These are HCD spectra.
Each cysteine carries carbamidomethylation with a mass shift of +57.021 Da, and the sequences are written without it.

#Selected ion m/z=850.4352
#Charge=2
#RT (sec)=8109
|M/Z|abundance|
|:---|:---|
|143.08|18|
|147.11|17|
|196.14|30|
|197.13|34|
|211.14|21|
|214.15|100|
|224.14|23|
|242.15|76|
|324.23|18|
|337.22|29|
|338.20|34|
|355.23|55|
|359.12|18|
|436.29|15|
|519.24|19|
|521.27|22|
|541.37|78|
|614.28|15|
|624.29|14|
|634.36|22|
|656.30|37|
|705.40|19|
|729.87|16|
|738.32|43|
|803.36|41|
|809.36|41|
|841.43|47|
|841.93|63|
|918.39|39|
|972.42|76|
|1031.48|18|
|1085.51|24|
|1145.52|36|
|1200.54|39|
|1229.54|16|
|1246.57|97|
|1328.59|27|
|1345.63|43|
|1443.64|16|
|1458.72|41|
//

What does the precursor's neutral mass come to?
The m/z less the proton mass (1.00728), all multiplied by 2, is 1698.856 Da.

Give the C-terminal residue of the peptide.
That is lysine (K).

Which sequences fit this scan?
1. QILVTNLDFHDEQK (prob. 0.99)

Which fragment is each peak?
y1 (147.11) | a2 (214.15) | b2-H2O (224.14) | b2 (242.15) | b3-H2O (337.22) | b3-NH3 (338.20) | b3 (355.23) | b4-H2O (436.29) | y4 (519.24) | y5 (656.30) | y12^2+ (729.87) | y6 (803.36) | precursor-H2O^2+ (841.43) | precursor-NH3^2+ (841.93) | y7 (918.39) | y8 (1031.48) | y9 (1145.52) | y10-NH3 (1229.54) | y10 (1246.57) | y11 (1345.63) | y12 (1458.72)

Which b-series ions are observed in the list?
b2 and b3.

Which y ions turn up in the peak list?
y1, y4, y5, y6, y7, y8, y9, y10, y11 and y12.

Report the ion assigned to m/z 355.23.
The ion b3 accounts for m/z 355.23: the first 3 residues (QIL), charge 1+.